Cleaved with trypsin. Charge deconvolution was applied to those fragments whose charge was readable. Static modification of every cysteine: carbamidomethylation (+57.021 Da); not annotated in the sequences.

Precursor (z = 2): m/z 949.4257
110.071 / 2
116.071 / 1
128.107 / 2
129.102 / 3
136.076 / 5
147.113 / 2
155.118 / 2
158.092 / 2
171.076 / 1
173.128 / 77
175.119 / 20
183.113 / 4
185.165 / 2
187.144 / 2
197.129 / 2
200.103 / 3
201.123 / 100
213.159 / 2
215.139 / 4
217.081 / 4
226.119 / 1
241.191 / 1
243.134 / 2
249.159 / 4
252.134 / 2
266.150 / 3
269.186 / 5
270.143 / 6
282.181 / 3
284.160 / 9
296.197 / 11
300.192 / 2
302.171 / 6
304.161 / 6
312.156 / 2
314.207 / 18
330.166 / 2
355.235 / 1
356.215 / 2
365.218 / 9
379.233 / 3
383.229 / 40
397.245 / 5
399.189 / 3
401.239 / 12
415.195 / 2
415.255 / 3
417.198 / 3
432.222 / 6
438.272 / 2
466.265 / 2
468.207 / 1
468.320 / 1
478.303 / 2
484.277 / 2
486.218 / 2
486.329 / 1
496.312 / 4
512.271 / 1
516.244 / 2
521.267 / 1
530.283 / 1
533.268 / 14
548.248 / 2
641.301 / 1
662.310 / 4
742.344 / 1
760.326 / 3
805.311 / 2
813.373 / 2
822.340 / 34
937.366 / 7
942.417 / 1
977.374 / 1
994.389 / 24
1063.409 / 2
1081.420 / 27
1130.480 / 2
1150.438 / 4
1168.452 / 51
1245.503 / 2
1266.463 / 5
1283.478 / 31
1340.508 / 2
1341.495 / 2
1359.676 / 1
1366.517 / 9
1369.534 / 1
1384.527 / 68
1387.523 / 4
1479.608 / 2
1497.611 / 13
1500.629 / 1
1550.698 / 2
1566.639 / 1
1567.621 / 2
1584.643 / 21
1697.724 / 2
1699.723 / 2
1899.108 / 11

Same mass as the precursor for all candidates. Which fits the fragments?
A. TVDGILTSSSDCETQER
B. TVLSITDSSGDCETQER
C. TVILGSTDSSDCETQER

Final answer: B, TVLSITDSSGDCETQER.

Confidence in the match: confident, 99%
What each peak is: y1-17 = 158.092, a2 = 173.128, y1 = 175.119, b2-18 = 183.113, VL-28 internal = 185.165, IT-28 internal = 187.144, IT-18 internal = 197.129, b2 = 201.123, VL internal = 213.159, IT internal = 215.139, TD internal = 217.081, VLS-18 internal = 282.181, SIT-18 internal = 284.160, b3-18 = 296.197, VLS internal = 300.192, SIT internal = 302.171, y2 = 304.161, ITD-18 internal = 312.156, b3 = 314.207, ITD internal = 330.166, b4-18 = 383.229, b4 = 401.239, y3-17 = 415.195, LSIT internal = 415.255, SITD internal = 417.198, y3 = 432.222, b5-18 = 496.312, y4-17 = 516.244, y4 = 533.268, y5 = 662.310, y6-17 = 805.311, y6 = 822.340, y7 = 937.366, y8 = 994.389, y9-18 = 1063.409, y9 = 1081.420, y10-18 = 1150.438, y10 = 1168.452, y11-17 = 1266.463, y11 = 1283.478, y12-18 = 1366.517, y12 = 1384.527, y13-18 = 1479.608, y13 = 1497.611, y14-18 = 1566.639, y14-17 = 1567.621, y14 = 1584.643, y15 = 1697.724